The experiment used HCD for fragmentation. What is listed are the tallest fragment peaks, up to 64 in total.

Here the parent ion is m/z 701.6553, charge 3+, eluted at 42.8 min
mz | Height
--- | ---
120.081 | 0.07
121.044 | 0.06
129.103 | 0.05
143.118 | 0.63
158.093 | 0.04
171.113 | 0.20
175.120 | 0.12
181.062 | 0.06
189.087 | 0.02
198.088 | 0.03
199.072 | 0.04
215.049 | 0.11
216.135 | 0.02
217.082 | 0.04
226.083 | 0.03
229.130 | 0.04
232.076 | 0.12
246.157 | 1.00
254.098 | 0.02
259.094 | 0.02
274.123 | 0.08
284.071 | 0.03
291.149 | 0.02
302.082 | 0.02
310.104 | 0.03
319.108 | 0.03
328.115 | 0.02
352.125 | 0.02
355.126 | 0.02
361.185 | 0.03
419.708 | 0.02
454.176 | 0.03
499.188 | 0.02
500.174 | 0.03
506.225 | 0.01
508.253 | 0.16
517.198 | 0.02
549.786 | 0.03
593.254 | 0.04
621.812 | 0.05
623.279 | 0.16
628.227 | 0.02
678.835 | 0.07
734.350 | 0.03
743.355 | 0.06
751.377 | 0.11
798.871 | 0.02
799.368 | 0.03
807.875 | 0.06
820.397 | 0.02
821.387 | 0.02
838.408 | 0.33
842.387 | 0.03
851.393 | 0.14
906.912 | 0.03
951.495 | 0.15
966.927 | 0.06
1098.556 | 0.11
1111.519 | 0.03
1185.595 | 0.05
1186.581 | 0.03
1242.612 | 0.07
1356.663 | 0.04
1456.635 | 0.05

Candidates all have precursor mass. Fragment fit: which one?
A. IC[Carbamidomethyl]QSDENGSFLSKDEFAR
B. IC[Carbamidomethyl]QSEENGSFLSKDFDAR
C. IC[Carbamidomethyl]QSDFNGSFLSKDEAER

Best fit: B
b and y ions with a match: 5 for A, 20 for B and 4 for C.

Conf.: confident
Matched peaks:
  120.08 Imm-F
  158.09 y1-NH3
  175.12 y1
  189.09 int SE-CO
  199.07 int SE-H2O
  216.14 int SK
  217.08 int SE
  229.13 y2-NH3
  246.16 y2
  259.09 int EE
  274.12 b2
  361.19 y3
  419.71 y7²⁺
  506.23 int KDFD
  508.25 y4
  549.79 y9²⁺
  621.81 y11²⁺
  623.28 y5
  678.84 y12²⁺
  734.35 y6-NH3
  743.36 y13²⁺
  751.38 y6
  798.87 y14-H2O²⁺
  799.37 y14-NH3²⁺
  807.88 y14²⁺
  820.40 y7-H2O
  821.39 y7-NH3
  838.41 y7
  842.39 y15-H2O²⁺
  851.39 y15²⁺
  906.91 y16-NH3²⁺
  951.50 y8
  1098.56 y9
  1185.60 y10
  1242.61 y11
  1356.66 y12